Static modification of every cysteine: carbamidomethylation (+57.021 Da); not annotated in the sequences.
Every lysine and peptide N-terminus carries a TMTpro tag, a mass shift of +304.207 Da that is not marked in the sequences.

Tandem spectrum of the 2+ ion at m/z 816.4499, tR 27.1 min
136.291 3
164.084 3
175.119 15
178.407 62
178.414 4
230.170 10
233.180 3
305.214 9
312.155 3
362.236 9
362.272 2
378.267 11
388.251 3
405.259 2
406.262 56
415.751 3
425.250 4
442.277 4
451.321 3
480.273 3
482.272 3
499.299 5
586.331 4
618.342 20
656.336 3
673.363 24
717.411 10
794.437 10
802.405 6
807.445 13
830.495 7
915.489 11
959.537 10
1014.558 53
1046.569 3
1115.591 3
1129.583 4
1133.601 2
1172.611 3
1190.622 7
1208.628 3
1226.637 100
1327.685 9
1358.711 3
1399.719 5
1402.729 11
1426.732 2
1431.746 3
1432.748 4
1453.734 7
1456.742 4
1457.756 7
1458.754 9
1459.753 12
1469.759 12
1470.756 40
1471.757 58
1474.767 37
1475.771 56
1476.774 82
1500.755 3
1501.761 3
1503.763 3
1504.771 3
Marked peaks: 175.12 -> y1; 305.21 -> intact tag; 312.16 -> int PDV; 378.27 -> a1; 406.26 -> b1; 425.25 -> y4-17; 442.28 -> y4; 482.27 -> y5-17; 499.30 -> y5; 586.33 -> y6; 618.34 -> b3; 656.34 -> y7-17; 673.36 -> y7; 717.41 -> b4; 802.41 -> y8; 807.45 -> parent-18^2+; 830.50 -> b5; 915.49 -> y9; 959.54 -> b6; 1014.56 -> y10; 1046.57 -> b7; 1115.59 -> b8-18; 1129.58 -> y11; 1133.60 -> b8; 1172.61 -> b9-18; 1190.62 -> b9; 1208.63 -> y12-18; 1226.64 -> y12; 1358.71 -> b11
Call: TPDVLESSGPAVR
Estimated confidence: secure
Other contenders: none close
Mods: only the fixed ones; Elemental formula: C64[13C]7H119N17[15N]2O24; Calculated monoisotopic mass: 1630.8851 Da; Precursor mass error: +0.1 ppm; Matched intensity: 45%; Bond coverage: 11 of 12; Protein match: Ribosomal protein S6 kinase alpha-4 (RPS6KA4, O75676); Species: Homo sapiens; Order taken from the database: P10-A11

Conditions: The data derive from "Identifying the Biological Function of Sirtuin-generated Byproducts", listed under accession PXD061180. Material from Homo sapiens was analysed. Conditions of this sample: strain: HCT116; material: cell lysate; extract: soluble fraction after 48-58 °C heat gradient; multiplexed treatments: water control, O-acetyl-ADP-ribose, ADP-ribose, nicotinamide, NAD, AMP (1 mM each). Digestion protease: trypsin. Peptides were fragmented with HCD and the spectra were recorded on Orbitrap Fusion Lumos.